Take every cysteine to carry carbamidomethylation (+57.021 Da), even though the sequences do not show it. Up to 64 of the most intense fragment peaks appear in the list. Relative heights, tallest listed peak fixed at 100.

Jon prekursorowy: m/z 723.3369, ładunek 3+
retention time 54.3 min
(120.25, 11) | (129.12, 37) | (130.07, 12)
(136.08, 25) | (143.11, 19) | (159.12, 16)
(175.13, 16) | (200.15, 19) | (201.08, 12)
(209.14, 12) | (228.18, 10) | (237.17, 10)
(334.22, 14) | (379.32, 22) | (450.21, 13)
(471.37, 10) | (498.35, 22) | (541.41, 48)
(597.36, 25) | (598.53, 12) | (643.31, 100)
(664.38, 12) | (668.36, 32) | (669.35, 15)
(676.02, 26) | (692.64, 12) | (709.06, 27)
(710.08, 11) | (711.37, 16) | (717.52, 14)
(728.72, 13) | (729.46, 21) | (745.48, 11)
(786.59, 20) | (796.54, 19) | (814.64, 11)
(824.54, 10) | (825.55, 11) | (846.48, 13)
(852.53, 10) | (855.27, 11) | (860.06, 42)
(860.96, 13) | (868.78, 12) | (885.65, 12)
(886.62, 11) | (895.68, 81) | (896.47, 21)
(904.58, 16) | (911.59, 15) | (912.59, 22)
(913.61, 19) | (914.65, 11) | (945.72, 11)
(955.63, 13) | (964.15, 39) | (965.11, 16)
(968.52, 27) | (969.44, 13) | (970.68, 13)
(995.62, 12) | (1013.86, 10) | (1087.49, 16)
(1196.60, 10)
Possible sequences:
  [Carbamyl]-VVHAFDMEDLGDKAVYCR: 80%
  none of these: 20%
Annotated peaks: imm F = 120.25; imm Y = 136.08; b1 = 143.11; y1 = 175.13; b3 = 379.32; b4 = 450.21; y3 = 498.35; y9 2+ = 541.41; y4 or b5 = 597.36; y16 3+ = 643.31; y5 = 668.36; y5 13C = 669.35; prec-H2O 3+ = 717.52; y13 2+ or b14 2+ = 786.59; y6 = 796.54; y14 2+ = 860.06; y15 2+ = 895.68; y7 = 911.59; y16 2+ = 964.15; y8 = 968.52; y8 13C = 969.44; y17 2+ = 1013.86; b9 = 1087.49; y10 = 1196.60

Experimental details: The sample originates from Mus musculus. The proteins underwent trypsin digestion. Measured on Orbitrap Fusion ETD (HCD). Fragment m/z values are accurate only to about 0.5.